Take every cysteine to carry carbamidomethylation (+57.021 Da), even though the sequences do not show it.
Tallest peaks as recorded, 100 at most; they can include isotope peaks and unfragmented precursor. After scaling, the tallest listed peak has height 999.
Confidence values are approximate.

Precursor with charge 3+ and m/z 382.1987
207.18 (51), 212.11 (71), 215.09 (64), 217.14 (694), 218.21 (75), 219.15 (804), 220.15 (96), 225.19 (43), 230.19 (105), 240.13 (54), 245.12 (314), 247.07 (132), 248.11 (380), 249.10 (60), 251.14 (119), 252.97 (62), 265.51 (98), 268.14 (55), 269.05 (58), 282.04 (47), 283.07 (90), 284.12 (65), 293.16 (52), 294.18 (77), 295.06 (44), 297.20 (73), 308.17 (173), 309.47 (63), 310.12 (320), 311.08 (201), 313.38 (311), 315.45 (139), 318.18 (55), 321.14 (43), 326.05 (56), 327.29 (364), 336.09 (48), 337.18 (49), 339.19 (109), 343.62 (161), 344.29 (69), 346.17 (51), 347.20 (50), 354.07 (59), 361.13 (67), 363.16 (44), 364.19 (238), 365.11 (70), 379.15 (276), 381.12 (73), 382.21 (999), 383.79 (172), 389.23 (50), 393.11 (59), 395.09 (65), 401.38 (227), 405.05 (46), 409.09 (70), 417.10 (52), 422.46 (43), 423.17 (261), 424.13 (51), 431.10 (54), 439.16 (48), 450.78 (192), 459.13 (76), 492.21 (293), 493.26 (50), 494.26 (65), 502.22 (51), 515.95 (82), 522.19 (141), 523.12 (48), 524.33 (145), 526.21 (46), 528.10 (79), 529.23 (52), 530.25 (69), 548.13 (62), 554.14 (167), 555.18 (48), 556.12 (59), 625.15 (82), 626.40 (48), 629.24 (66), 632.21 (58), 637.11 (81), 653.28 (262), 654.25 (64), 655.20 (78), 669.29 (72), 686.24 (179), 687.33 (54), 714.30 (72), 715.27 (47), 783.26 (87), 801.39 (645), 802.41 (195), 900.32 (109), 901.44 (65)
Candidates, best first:
#1 PFVDGHLMTK, probability 0.99
Theoretical neutral mass: 1143.5747 Da | Mass error: -0.3 ppm | Bond coverage: 8 of 9 | Protein: Small ribosomal subunit protein uS19 (rpsS, P21476) | Species: Bacillus subtilis | Measured neutral mass: 1143.574 Da | Termini: one end was not made by the enzyme | Residues whose order the peaks leave open: T9-K10
Peak annotations:
y2: 248.11
y3: 379.15
y4: 492.21
y5: 629.24
y5++: 315.45
y6: 686.24
y6++: 343.62
y7: 801.39
y7++: 401.38
y8: 900.32
y8++: 450.78
y9++: 524.33
b2: 245.12
b4: 459.13
b6: 653.28
b6++: 327.29
y3-H2O: 361.13
a2: 217.14
y2-H2O or b4++: 230.19
y4 M+1: 493.26
b6 M+1: 654.25
y6 M+1: 687.33
y7 M+1: 802.41
y8 M+1: 901.44

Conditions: The origin of the sample is Bacillus subtilis subsp. subtilis NCIB 3610 = ATCC 6051 = DSM 10. Proteins were cut into peptides with trypsin. Which fragmentation method? HCD. Fragment m/z values are accurate only to about 0.5.